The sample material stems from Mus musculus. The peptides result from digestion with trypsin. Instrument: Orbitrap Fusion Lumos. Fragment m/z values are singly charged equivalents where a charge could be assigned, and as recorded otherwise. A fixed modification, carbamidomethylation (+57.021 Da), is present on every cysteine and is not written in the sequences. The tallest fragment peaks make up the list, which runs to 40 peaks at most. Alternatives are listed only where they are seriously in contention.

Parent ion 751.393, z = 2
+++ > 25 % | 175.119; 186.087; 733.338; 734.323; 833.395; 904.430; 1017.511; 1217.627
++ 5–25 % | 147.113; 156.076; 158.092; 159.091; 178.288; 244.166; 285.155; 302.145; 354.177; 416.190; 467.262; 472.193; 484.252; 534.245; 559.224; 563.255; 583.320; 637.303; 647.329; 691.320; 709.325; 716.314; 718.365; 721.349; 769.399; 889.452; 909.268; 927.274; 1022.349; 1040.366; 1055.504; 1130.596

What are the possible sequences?
ANVSIIADAIQCAR, probability 0.99

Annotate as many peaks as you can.
1017.511 = y(9); 904.430 = y(8); 1217.627 = y(11); 186.087 = b(2); 175.119 = y(1); 833.395 = y(7); 718.365 = y(6); 1130.596 = y(10); 354.177 = b(4)-H2O; 467.262 = b(5)-H2O; 534.245 = y(4); 647.329 = y(5); 158.092 = a(2); 285.155 = b(3)